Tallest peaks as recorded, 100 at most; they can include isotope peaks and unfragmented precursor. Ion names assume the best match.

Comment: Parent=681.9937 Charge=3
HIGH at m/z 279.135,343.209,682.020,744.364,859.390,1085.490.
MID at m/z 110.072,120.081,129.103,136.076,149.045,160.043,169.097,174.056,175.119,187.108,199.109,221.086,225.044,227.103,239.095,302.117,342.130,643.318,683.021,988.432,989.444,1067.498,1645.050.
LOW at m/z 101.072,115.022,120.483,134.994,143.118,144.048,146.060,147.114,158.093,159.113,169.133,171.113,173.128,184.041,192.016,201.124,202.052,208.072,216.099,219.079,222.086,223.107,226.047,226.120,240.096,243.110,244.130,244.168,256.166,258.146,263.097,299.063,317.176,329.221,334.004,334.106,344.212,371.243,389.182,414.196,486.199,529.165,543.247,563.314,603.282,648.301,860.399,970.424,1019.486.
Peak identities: 175.119 is y1+ +R, 343.209 is y3+ +PA, 643.318 is y6+ +GQD, 744.364 is y7+ +T, 859.390 is y8+ +D, 988.432 is y9+ +E, 1085.490 is y10+ +P, 543.247 is y10++, 187.108 is b2+ +VS, 244.130 is b3+ +G, 158.093 is y1-NH3+, 970.424 is y9-H2O+, 169.097 is b2-H2O+, 226.120 is b3-H2O+, 159.113 is a2+, 143.118 is internal GI-CO, 171.113 is internal GI, 173.128 is internal IS-CO, 199.109 is internal PE-CO, 201.124 is internal IS, 219.079 is internal SM, 227.103 is internal PE, 258.146 is internal SGI, 334.106 is internal SMD, 342.130 is internal PED, 101.072 is imm Q, 344.212 is y3+ iso1, 860.399 is y8+ iso1
Top candidate: VSGISMDVAVPEDTGQDPAR - 90%
Calculated mass: 2042.9579 Da; Share of listed intensity explained: 53%; Backbone bonds with an ion: 9 of 19; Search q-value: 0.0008; Measured neutral mass: 2042.959 Da; Residues whose order the peaks leave open: V1-S2, I4-V10, G15-D17, P18-A19

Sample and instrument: The peptides come from proteins digested with trypsin. Spectra from Q Exactive HF.